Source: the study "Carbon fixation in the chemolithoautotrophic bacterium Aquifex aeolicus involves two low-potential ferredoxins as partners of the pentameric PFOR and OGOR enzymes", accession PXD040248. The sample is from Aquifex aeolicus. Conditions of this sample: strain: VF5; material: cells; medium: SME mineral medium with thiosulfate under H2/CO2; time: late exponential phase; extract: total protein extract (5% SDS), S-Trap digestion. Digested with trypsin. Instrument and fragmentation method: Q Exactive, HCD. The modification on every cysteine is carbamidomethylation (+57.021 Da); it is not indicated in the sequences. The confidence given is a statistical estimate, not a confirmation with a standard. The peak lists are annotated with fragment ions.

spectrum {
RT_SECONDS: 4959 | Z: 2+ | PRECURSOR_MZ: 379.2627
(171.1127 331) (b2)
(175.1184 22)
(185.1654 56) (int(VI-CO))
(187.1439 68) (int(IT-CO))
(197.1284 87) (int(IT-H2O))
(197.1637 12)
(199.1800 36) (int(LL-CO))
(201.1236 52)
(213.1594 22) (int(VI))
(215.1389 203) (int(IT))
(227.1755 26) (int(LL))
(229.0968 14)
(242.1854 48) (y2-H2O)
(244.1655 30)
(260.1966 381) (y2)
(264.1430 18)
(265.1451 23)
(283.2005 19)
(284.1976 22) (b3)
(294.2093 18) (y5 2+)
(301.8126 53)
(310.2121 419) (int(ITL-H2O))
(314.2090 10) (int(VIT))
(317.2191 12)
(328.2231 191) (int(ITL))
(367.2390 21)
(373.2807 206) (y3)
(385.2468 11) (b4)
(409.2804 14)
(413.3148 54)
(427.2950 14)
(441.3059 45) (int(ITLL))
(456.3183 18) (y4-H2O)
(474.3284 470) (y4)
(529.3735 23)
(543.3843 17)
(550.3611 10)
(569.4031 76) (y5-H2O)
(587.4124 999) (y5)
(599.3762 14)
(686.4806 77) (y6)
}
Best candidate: AVITLLK (confident)
Modifications: none
Theoretical neutral mass: 756.5109 Da
Bonds covered: 5 of 6
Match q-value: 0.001
Organism: Aquifex aeolicus
Precursor neutral mass: 756.511 Da
Peptide ends: one end was not made by the enzyme
Order taken from the database: L6-K7